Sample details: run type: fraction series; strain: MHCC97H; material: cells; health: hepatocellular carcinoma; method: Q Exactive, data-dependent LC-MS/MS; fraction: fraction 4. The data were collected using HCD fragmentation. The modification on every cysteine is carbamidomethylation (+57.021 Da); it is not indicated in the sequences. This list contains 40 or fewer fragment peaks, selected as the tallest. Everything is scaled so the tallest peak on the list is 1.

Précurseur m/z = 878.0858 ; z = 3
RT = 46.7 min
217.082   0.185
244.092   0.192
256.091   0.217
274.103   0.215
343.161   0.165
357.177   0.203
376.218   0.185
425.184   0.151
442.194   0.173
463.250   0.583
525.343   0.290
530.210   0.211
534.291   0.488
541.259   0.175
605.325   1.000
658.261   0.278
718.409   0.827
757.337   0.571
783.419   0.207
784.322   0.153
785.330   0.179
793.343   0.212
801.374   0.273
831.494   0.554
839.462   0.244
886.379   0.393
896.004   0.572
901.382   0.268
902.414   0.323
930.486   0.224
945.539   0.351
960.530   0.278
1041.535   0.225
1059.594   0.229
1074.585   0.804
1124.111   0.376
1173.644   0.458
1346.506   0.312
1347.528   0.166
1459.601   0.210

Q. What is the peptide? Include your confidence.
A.
#1 TDPSEQVEGNCEIVNELIAASTQK (confidence 99%)

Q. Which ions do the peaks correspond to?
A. {"b2": 217.082, "int(NE)": 244.092, "int(VNE)": 343.161, "int(EQV)": 357.177, "y3": 376.218, "int(PSEQ)": 442.194, "y4": 463.250, "b5": 530.210, "y5": 534.291, "int(PSEQV)": 541.259, "y6": 605.325, "b6": 658.261, "y7": 718.409, "b7": 757.337, "y8": 831.494, "b8": 886.379, "y9": 960.530, "y10": 1074.585, "y11": 1173.644, "b12": 1346.506, "b13": 1459.601}